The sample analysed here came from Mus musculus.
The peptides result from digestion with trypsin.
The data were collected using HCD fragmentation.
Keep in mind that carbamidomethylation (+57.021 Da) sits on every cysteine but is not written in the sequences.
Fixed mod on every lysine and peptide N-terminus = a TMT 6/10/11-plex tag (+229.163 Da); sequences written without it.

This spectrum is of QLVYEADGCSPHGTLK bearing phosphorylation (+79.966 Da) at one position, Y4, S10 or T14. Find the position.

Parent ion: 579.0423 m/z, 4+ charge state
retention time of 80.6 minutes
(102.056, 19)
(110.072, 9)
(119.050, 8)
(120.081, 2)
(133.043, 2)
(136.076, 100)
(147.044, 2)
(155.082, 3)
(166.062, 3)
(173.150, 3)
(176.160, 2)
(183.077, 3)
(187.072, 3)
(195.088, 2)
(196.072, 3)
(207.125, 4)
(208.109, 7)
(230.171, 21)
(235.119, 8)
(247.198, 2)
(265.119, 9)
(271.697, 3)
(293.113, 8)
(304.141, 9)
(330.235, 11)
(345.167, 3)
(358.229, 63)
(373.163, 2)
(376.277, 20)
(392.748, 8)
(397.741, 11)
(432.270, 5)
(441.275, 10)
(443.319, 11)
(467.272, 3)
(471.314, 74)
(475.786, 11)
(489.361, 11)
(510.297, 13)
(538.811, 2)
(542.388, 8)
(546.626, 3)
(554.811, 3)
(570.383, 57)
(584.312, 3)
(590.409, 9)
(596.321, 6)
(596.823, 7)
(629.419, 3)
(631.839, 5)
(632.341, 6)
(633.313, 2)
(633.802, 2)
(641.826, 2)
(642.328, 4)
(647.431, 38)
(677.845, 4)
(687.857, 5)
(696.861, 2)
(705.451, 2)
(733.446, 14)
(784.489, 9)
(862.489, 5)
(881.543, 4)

The position is S10, as in QLVYEADGCS(ph)PHGTLK. S10, not T14, is consistent with y6^2 at 441.275, y3 at 590.409 and y4 at 647.431. Ion(s) b4 at 733.446 and b5 at 862.489: match for S10, no match for Y4.

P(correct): 0.99
Explained peaks: 102.056 imm E, 110.072 imm H, 133.043 imm C(cam), 136.076 imm Y, 187.072 int AD, 195.088 int HG, 207.125 int PH-CO, 230.171 cleaved tag, 235.119 int PH, 265.119 int YE-CO, 293.113 int YE, 330.235 a1, 358.229 b1, 376.277 y1, 392.748 y5^2, 432.270 y6-H2O^2, 441.275 y6^2, 443.319 a2, 471.314 b2, 475.786 y7-H3PO4^2, 489.361 y2, 542.388 a3, 570.383 b3, 584.312 y9-H3PO4^2, 590.409 y3, 629.419 y4-H2O, 641.826 y10-H3PO4^2, 647.431 y4, 705.451 a4, 733.446 b4, 784.489 y5, 862.489 b5, 881.543 y6